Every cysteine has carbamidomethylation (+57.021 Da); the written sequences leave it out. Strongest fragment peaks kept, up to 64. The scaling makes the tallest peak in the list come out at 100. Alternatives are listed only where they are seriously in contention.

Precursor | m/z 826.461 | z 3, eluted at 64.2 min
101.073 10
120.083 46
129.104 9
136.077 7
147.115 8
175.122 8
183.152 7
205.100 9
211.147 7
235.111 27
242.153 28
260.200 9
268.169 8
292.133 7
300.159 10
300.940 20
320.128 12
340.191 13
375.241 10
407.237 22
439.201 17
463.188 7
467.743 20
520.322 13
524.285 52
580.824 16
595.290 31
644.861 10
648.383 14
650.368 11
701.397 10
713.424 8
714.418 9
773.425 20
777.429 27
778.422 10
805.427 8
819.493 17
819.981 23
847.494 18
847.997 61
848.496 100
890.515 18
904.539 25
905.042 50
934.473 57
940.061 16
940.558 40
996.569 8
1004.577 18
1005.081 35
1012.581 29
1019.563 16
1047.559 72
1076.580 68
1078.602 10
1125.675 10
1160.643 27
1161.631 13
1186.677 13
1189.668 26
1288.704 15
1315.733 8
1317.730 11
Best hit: GTDHLAPLELIQLGEIEQLM(ox)LK (confidence 99%)
Modified residues: oxidation on M20; Molecular formula: C110H185N27O35S; Calculated monoisotopic mass: 2476.3247 Da; Intensity explained: 50%; Backbone bonds with an ion: 15 of 21; Protein match: Glutathione biosynthesis bifunctional protein GshAB (gshAB, A0AAW9KDN7); Precursor neutral mass: 2476.361 Da; Residues whose order the peaks leave open: G1-A6, P7-L8
Identified fragments: 101.073 is immonium Q | 129.104 is y1-H2O | 147.115 is y1 | 183.152 is int. PL-CO | 211.147 is int. PL | 242.153 is int. IQ | 260.200 is y2 | 300.159 is int. LGE | 340.191 is int. PLE | 407.237 is y3 | 467.743 is b9 2+ | 520.322 is y4 | 524.285 is b10 2+ | 580.824 is b11 2+ | 595.290 is b6 | 644.861 is b12 2+ | 648.383 is y5 | 650.368 is y11-H2O 2+ | 701.397 is b13 2+ | 713.424 is y6-CH4SO | 777.429 is y6 | 805.427 is b8 | 890.515 is y7 | 934.473 is b9 | 1012.581 is y9-CH4SO | 1019.563 is y8 | 1047.559 is b10 | 1076.580 is y9 | 1160.643 is b11 | 1189.668 is y10 | 1288.704 is b12 | 1317.730 is y11

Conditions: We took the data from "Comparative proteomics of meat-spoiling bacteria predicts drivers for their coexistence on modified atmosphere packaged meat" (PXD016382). The sample: material: bacterial cells; medium: meat simulation medium; time: exponential growth phase. The sample was digested using trypsin. Measured on Q Exactive HF-X (HCD).